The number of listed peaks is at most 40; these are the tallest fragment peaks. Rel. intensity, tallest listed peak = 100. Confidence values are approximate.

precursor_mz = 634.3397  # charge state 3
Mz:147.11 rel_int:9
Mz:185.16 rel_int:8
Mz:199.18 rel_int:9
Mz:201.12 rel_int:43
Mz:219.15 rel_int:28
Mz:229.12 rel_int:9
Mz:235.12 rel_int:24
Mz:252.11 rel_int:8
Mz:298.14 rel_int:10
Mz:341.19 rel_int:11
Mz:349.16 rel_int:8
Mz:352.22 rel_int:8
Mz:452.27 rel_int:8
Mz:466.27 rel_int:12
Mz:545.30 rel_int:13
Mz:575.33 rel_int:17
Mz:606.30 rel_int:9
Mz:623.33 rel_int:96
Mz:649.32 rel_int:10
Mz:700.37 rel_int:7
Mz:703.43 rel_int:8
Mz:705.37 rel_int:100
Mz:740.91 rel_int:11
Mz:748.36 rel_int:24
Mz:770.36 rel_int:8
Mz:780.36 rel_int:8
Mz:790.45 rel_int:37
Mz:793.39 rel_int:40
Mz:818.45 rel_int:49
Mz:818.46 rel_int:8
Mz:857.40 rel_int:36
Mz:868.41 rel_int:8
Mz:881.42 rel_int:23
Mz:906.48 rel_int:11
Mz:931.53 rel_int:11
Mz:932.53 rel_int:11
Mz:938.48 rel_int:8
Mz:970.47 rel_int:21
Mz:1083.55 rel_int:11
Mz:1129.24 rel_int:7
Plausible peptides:
#1 DLKPHNILISM[Oxidation]PNAHGK: 99%
Mods: oxidation on M11 | Chemical formula: C83H137N25O24S | Precursor error: -0.9 ppm | Share of listed intensity explained: 74% | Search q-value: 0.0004 | Observed mass: 1899.997 Da | Residues the ladder does not order: D1-L2, K3-N6, P12-A14, H15-G16
Annotated peaks: y1 147.11 | a2 201.12 | b2 229.12 | int. PH 235.12 | int. HN 252.11 | y3 341.19 | int. PHN 349.16 | b8++ 466.27 | int. PHNIL 575.33 | y6-NH3 606.30 | y6 623.33 | b6 705.37 | y7 770.36 | a7 790.45 | y8-CH4SO 793.39 | b7 818.45 | y8 857.40 | y9-CH4SO 906.48 | b8 931.53 | b8 iso1 932.53 | y9 970.47 | y10 1083.55

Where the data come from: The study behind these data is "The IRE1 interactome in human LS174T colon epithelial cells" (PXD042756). Source organism: Homo sapiens. Experimental condition: strain: LS174T; material: colon epithelial cell line. Digested with trypsin. Mass spectrometer: Q Exactive. The software merged each recognised isotope cluster into one peak at charge 1.